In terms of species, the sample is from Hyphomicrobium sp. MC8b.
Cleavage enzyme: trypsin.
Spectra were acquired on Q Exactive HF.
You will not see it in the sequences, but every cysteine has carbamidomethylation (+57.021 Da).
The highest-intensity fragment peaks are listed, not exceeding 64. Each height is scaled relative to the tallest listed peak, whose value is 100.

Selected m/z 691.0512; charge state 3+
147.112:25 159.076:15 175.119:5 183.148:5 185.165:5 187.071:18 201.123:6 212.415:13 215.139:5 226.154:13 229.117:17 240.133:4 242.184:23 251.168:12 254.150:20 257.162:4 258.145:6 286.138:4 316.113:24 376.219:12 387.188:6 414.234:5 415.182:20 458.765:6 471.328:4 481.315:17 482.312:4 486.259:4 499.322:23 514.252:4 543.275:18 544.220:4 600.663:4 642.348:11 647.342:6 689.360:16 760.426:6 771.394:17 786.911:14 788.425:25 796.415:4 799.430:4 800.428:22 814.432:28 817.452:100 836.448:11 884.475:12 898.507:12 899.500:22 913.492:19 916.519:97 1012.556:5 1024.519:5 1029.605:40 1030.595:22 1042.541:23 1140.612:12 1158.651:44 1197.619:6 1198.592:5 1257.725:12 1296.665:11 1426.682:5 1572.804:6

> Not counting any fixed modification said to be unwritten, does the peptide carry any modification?
No, none.

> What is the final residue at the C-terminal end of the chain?
Lysine (K)

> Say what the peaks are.
147.11 = y1 +K; 376.22 = y3 +TQ; 647.34 = y5 +RD; 760.43 = y6 +I; 817.45 = y7 +G; 916.52 = y8 +V; 458.77 = y8²⁺; 1029.61 = y9 +I; 1158.65 = y10 +E; 1257.73 = y11 +V; 1572.80 = y14 +GEE; 786.91 = y14²⁺; 836.45 = y15²⁺ +V; 600.66 = y16³⁺ +K; 159.08 = b2 +GT; 499.32 = b5 +IKV; 814.43 = b8 +GEE; 913.49 = b9 +V; 1042.54 = b10 +E; 257.16 = y2-H2O; 258.15 = y2-NH3; 799.43 = y7-H2O; 800.43 = y7-NH3; 898.51 = y8-H2O; 899.50 = y8-NH3; 254.15 = b3-H2O; 481.32 = b5-H2O; 796.42 = b8-H2O; 1024.52 = b10-H2O; 471.33 = a5; 187.07 = internal-GE; 201.12 = internal-EV-CO; 215.14 = internal-TI; 229.12 = internal-EV; 242.18 = internal-IK; 286.14 = internal-VGE; 316.11 = internal-GEE; 414.23 = internal-KVGE; 415.18 = internal-VGEE

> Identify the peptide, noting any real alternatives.
GTIKVGEEVEIVGIRDTQK
Confidence in the match: very strong